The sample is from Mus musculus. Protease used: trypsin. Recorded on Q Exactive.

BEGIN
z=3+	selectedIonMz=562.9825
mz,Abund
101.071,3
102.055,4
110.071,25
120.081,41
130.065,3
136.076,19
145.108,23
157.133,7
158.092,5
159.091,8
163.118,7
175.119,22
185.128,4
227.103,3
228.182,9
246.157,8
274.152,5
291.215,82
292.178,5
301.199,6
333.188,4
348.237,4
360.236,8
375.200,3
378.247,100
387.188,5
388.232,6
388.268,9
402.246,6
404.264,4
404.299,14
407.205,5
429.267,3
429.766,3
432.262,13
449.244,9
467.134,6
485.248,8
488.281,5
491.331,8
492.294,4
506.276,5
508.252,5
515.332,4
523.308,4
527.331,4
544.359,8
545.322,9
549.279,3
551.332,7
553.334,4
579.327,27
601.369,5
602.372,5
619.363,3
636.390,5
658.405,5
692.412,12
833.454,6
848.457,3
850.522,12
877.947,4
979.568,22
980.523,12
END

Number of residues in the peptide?
Peptide length = 12 residues.

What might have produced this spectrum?
[iTRAQ4plex]-STVFLFSDNQIK[iTRAQ4plex] (prob. 99%)

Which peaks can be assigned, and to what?
291.215 [y1] | 404.299 [y2] | 848.457 [y6] | 333.188 [b2] | 432.262 [b3] | 579.327 [b4] | 692.412 [b5] | 515.332 [y3-NH3] | 404.264 [a3] | 551.332 [a4] | 101.071 [imm(Q)] | 120.081 [imm(F)] | 145.108 [tag ion]

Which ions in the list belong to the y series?
y1, y2 and y6.

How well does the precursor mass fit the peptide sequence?
Theoretical m/z = 562.9817, thus error = +1.5 ppm.

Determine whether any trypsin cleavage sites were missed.
Missed cleavages: none.

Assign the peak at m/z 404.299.
The annotation at m/z 404.299 is y2, which stands for the last 2 residues (IK), charge 1+.